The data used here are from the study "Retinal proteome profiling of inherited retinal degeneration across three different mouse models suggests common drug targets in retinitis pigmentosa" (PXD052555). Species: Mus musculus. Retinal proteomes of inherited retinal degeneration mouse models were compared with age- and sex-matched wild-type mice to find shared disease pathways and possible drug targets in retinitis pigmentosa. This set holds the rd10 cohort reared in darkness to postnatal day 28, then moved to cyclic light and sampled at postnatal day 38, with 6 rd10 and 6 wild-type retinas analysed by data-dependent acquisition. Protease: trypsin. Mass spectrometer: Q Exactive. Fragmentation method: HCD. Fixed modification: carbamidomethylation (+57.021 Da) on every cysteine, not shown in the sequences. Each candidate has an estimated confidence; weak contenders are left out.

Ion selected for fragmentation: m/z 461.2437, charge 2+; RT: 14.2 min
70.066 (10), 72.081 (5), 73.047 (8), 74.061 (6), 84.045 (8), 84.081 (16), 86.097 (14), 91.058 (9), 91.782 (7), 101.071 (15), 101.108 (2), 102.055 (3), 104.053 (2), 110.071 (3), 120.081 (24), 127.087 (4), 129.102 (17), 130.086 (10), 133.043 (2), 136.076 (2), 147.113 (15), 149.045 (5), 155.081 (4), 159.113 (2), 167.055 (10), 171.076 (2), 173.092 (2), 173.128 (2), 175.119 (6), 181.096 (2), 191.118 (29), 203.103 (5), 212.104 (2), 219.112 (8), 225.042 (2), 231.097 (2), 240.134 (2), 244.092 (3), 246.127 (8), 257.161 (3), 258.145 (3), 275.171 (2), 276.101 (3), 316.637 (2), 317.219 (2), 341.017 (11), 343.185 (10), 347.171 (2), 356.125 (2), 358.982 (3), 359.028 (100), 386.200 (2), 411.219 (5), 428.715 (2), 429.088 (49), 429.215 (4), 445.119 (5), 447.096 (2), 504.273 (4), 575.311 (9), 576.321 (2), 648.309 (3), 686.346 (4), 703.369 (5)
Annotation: {"147.113": "y1 +K", "275.171": "y2 +Q", "504.273": "y4 +TQ", "575.311": "y5 +A", "703.369": "y6 +Q", "219.112": "b2 +AF", "347.171": "b3 +Q", "129.102": "y1-H2O", "130.086": "y1-NH3", "257.161": "y2-H2O", "258.145": "y2-NH3", "386.200": "y3-NH3", "686.346": "y6-NH3", "343.185": "y6-H2O²⁺", "191.118": "a2", "74.061": "immonium T", "84.045": "immonium Q-NH3", "84.081": "immonium K-NH3", "101.071": "immonium Q", "101.108": "immonium K", "120.081": "immonium F"}
Shortlist: {"AFQATQQK": 0.99}
PTMs: none; Formula: C40H64N12O13; Precursor error: +1.4 ppm; Explained intensity: 37%; Bond coverage: 5 of 7; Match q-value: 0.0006; Source protein: Histone-lysine N-methyltransferase SETD7 (Setd7, Q8VHL1); Position in protein: 359-366; Organism: Mus musculus; Residues whose order the peaks leave open: A1-F2, T5-Q6